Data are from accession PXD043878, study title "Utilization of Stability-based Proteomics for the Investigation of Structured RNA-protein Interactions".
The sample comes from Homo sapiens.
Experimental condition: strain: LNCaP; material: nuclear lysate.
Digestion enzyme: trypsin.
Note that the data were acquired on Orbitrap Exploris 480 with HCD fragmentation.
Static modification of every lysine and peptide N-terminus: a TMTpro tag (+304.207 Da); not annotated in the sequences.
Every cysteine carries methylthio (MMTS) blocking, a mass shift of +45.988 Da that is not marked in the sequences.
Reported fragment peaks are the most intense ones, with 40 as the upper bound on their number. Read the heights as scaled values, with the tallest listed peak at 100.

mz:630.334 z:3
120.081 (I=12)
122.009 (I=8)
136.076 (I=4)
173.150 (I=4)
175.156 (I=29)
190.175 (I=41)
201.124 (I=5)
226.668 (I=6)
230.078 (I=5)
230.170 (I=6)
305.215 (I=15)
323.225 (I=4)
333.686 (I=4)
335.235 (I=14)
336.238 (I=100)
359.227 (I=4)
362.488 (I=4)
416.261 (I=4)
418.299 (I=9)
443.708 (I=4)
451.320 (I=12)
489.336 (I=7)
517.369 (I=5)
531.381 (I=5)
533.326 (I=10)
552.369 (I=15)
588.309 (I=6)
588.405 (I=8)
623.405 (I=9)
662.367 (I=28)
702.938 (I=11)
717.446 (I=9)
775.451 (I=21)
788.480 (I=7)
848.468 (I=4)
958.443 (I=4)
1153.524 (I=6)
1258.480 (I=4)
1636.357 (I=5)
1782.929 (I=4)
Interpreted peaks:
| m/z | ion |
|---|---|
| 451.320 | y(1) |
| 552.369 | y(2) |
| 623.405 | y(3) |
| 418.299 | b(1) |
| 533.326 | b(2) |
| 662.367 | b(3) |
| 775.451 | b(4) |
| 1153.524 | b(7) |
| 305.215 | whole tag |
Assignment: LDELCNDIATK - almost certain, 99%
Chemical formula: C68[13C]14H139N15[15N]4O26S2
Calculated mass: 1887.9931 Da
Bonds covered: 8 of 10
From protein: Bromodomain-containing protein 8 (BRD8, Q9H0E9)
Protein's organism: Homo sapiens
Measured neutral mass: 1887.980 Da